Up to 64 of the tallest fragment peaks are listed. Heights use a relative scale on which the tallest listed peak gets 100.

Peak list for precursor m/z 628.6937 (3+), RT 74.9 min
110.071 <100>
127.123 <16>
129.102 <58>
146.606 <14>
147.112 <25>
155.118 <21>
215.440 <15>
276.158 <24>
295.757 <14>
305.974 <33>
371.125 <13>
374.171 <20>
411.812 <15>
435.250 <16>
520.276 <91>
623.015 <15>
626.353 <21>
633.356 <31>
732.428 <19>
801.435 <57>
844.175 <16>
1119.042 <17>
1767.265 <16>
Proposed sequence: (+26)-KFSLDALITHVLPFEK
Reliability: 0.85
Competing matches: none found
Precursor error: +1.9 ppm; Share of listed intensity explained: 77%; Observed mass: 1883.059 Da
Marked peaks: 110.07 Imm-H; 127.12 a1; 129.10 y1-H2O; 147.11 y1; 155.12 b1; 276.16 y2; 374.17 internal PFE; 435.25 y7++; 520.28 y4; 623.02 precursor-NH3+++; 626.35 b11++; 633.36 y5; 732.43 y6; 801.44 b7

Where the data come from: Sample: Homo sapiens. Proteins were proteolysed with trypsin. Run on Q Exactive HF.